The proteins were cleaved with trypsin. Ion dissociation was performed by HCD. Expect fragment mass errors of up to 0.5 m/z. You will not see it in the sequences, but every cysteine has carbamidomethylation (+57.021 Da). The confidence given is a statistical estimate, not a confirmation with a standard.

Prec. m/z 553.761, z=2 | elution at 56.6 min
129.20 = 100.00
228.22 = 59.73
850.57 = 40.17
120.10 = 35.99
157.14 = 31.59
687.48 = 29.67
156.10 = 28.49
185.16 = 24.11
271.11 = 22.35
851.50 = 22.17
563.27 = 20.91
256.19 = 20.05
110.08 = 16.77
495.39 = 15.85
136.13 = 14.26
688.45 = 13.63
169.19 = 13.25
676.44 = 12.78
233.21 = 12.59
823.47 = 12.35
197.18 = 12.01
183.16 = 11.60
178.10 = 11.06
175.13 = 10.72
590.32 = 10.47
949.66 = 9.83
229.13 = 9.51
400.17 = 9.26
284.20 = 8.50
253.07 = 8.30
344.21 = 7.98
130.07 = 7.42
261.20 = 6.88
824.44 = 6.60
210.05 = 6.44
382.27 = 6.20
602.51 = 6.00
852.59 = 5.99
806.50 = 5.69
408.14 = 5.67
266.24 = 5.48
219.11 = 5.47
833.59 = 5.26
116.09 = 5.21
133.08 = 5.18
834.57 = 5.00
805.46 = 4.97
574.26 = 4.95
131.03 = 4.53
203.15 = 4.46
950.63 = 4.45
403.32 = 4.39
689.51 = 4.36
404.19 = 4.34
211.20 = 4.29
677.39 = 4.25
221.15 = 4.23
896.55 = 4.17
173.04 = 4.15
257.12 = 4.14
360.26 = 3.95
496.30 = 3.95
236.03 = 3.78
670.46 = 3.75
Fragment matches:
156.10 y1 +H
271.11 y2 +D
400.17 y3 +E
563.27 y4 +Y
676.44 y5 +L
823.47 y6 +F
185.16 b2 +SP
284.20 b3 +V
253.07 y2-H2O
382.27 y3-H2O
805.46 y6-H2O
266.24 b3-H2O
157.14 a2
256.19 a3
110.08 immonium H
120.10 immonium F
136.13 immonium Y
677.39 y5 isotope
824.44 y6 isotope
Sequence: SPVFLYEDH
Confidence in the match: secure, 99%
Modified residues: none; Elemental formula: C52H71N11O16; Matched intensity: 36%; Backbone bonds with an ion: 7 of 8; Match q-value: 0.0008; Peptide ends: one end was not made by the enzyme